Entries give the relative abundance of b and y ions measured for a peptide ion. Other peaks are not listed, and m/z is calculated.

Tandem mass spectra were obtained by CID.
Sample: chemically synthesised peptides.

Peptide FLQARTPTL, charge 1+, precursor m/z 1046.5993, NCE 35
MZ 330.202 INT 4 <y3>
MZ 389.218 INT 16 <b3>
MZ 431.250 INT 8 <y4>
MZ 460.255 INT 10 <b4>
MZ 587.351 INT 11 <y5>
MZ 616.357 INT 100 <b5>
MZ 658.388 INT 12 <y6>
MZ 717.404 INT 55 <b6>
MZ 786.447 INT 8 <y7>
MZ 814.457 INT 2 <b7>
MZ 899.531 INT 3 <y8>
MZ 915.505 INT 26 <b8>

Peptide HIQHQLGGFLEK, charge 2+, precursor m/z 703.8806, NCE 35
MZ 251.150 INT 30 <b2>
MZ 276.155 INT 8 <y2>
MZ 379.209 INT 8 <b3>
MZ 389.239 INT 10 <y3>
MZ 407.720 INT 11 <b7^2+>
MZ 436.230 INT 10 <b8^2+>
MZ 509.764 INT 39 <b9^2+>
MZ 514.780 INT 9 <y9^2+>
MZ 516.268 INT 12 <b4>
MZ 536.308 INT 6 <y4>
MZ 566.307 INT 37 <b10^2+>
MZ 593.329 INT 13 <y5>
MZ 630.828 INT 87 <b11^2+>
MZ 635.351 INT 53 <y11^2+>
MZ 644.326 INT 28 <b5>
MZ 650.351 INT 49 <y6>
MZ 757.410 INT 28 <b6>
MZ 763.435 INT 40 <y7>
MZ 814.432 INT 9 <b7>
MZ 871.453 INT 11 <b8>
MZ 891.493 INT 26 <y8>
MZ 1018.522 INT 29 <b9>
MZ 1028.552 INT 66 <y9>
MZ 1131.606 INT 32 <b10>
MZ 1156.611 INT 100 <y10>
MZ 1260.648 INT 20 <b11>
MZ 1269.695 INT 10 <y11>

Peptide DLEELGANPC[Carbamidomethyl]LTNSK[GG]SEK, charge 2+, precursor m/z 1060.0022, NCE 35
MZ 358.161 INT 2 <b3>
MZ 363.187 INT 2 <y3>
MZ 487.203 INT 6 <b4>
MZ 600.288 INT 5 <b5>
MZ 605.325 INT 3 <y4>
MZ 639.311 INT 5 <y10^2+>
MZ 657.309 INT 4 <b6>
MZ 692.357 INT 6 <y5>
MZ 696.333 INT 2 <y11^2+>
MZ 728.346 INT 10 <b7>
MZ 760.362 INT 3 <y13^2+>
MZ 806.400 INT 9 <y6>
MZ 816.904 INT 8 <y14^2+>
MZ 842.389 INT 7 <b8>
MZ 881.425 INT 5 <y15^2+>
MZ 907.448 INT 17 <y7>
MZ 945.947 INT 4 <y16^2+>
MZ 1002.489 INT 10 <y17^2+>
MZ 1020.532 INT 7 <y8>
MZ 1099.472 INT 1 <b10>
MZ 1180.563 INT 4 <y9>
MZ 1212.557 INT 4 <b11>
MZ 1277.615 INT 100 <y10>
MZ 1313.604 INT 2 <b12>
MZ 1391.658 INT 32 <y11>
MZ 1427.647 INT 1 <b13>
MZ 1462.695 INT 8 <y12>
MZ 1514.679 INT 1 <b14>
MZ 1519.717 INT 25 <y13>
MZ 1632.801 INT 3 <y14>
MZ 1756.817 INT 1 <b15>

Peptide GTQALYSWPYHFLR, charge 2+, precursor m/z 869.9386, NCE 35
MZ 287.135 INT 2 <b3>
MZ 288.203 INT 1 <y2>
MZ 358.172 INT 6 <b4>
MZ 435.271 INT 9 <y3>
MZ 471.256 INT 6 <b5>
MZ 572.330 INT 10 <y4>
MZ 634.320 INT 6 <b6>
MZ 691.356 INT 8 <y10^2+>
MZ 721.352 INT 5 <b7>
MZ 726.341 INT 10 <b12^2+>
MZ 735.394 INT 5 <y5>
MZ 782.883 INT 6 <b13^2+>
MZ 790.904 INT 6 <y12^2+>
MZ 832.446 INT 100 <y6>
MZ 841.428 INT 3 <y13^2+>
MZ 907.431 INT 5 <b8>
MZ 1018.526 INT 41 <y7>
MZ 1105.558 INT 64 <y8>
MZ 1167.547 INT 1 <b10>
MZ 1268.621 INT 53 <y9>
MZ 1304.606 INT 7 <b11>
MZ 1381.705 INT 11 <y10>
MZ 1451.674 INT 4 <b12>
MZ 1452.742 INT 6 <y11>
MZ 1564.758 INT 5 <b13>

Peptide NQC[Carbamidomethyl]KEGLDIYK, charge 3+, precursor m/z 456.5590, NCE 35
MZ 147.113 INT 5 <y1>
MZ 212.134 INT 1 <y3^2+>
MZ 243.109 INT 3 <b2>
MZ 266.121 INT 2 <b4^2+>
MZ 269.647 INT 7 <y4^2+>
MZ 310.176 INT 19 <y2>
MZ 326.189 INT 20 <y5^2+>
MZ 330.642 INT 10 <b5^2+>
MZ 354.700 INT 11 <y6^2+>
MZ 359.153 INT 3 <b6^2+>
MZ 403.139 INT 2 <b3>
MZ 415.695 INT 11 <b7^2+>
MZ 419.221 INT 22 <y7^2+>
MZ 423.260 INT 28 <y3>
MZ 473.208 INT 6 <b8^2+>
MZ 483.269 INT 2 <y8^2+>
MZ 529.750 INT 5 <b9^2+>
MZ 531.234 INT 3 <b4>
MZ 538.287 INT 100 <y4>
MZ 563.284 INT 3 <y9^2+>
MZ 611.282 INT 6 <b10^2+>
MZ 627.313 INT 21 <y10^2+>
MZ 651.371 INT 17 <y5>
MZ 660.277 INT 2 <b5>
MZ 708.393 INT 53 <y6>
MZ 837.435 INT 4 <y7>

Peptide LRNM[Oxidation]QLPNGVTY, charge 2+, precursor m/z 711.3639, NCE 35
MZ 270.192 INT 2 <b2>
MZ 283.129 INT 28 <y2>
MZ 382.197 INT 1 <y3>
MZ 439.219 INT 1 <y4>
MZ 520.769 INT 3 <b9^2+>
MZ 531.271 INT 3 <b4>
MZ 553.262 INT 5 <y5>
MZ 570.303 INT 47 <b10^2+>
MZ 620.827 INT 98 <b11^2+>
MZ 650.314 INT 86 <y6>
MZ 654.822 INT 1 <y11^2+>
MZ 659.329 INT 12 <b5>
MZ 763.398 INT 7 <y7>
MZ 772.413 INT 100 <b6>
MZ 869.466 INT 2 <b7>
MZ 891.457 INT 1 <y8>
MZ 983.509 INT 11 <b8>
MZ 1038.492 INT 1 <y9>
MZ 1040.531 INT 4 <b9>
MZ 1139.599 INT 51 <b10>
MZ 1152.535 INT 5 <y10>
MZ 1240.647 INT 6 <b11>

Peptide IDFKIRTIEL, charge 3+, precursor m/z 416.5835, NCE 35
MZ 132.102 INT 7 <y1>
MZ 229.118 INT 8 <b2>
MZ 261.145 INT 1 <y2>
MZ 372.734 INT 20 <y6^2+>
MZ 376.187 INT 1 <b3>
MZ 387.237 INT 2 <b6^2+>
MZ 436.782 INT 2 <y7^2+>
MZ 494.303 INT 12 <b8^2+>
MZ 510.316 INT 30 <y8^2+>
MZ 558.824 INT 100 <b9^2+>
MZ 567.830 INT 44 <y9^2+>